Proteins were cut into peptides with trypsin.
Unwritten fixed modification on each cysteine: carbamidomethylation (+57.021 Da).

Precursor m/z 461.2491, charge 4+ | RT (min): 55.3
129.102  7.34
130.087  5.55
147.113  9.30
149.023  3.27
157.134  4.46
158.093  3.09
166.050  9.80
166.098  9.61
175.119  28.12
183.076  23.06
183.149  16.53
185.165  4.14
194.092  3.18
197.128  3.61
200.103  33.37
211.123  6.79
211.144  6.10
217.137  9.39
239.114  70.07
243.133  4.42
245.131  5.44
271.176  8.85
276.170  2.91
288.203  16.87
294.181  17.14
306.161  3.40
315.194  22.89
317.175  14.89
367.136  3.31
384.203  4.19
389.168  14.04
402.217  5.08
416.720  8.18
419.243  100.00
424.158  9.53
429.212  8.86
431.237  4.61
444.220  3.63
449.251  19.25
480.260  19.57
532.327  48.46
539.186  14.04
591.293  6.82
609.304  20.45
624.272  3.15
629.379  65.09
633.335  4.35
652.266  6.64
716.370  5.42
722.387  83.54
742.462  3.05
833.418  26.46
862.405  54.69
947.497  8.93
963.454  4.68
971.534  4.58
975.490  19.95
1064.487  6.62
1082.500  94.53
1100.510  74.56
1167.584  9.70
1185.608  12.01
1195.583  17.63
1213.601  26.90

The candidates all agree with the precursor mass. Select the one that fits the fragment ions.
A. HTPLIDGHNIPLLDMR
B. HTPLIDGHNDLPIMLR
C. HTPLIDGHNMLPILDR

Answer: B
Count the b and y ions that match: 5 for A, 12 for B and 4 for C.

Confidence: 0.99
Ions assigned: 158.093 (y1-NH3+), 175.119 (y1+), 183.149 (int. PL-CO), 211.144 (int. PL), 217.137 (int. IM-CO), 239.114 (b2+), 245.131 (int. IM), 271.176 (y2-NH3+), 288.203 (y2+), 315.194 (y5++), 367.136 (int. HND), 402.217 (y3-NH3+), 419.243 (y3+), 424.158 (int. DGHN), 431.237 (b4-H2O+), 449.251 (b4+), 532.327 (y4+), 629.379 (y5+), 633.335 (int. PLIDGH), 716.370 (b7-H2O+), 742.462 (y6+), 971.534 (y8+), 1082.500 (b10-H2O+), 1100.510 (b10+), 1185.608 (a11+), 1195.583 (b11-H2O+), 1213.601 (b11+)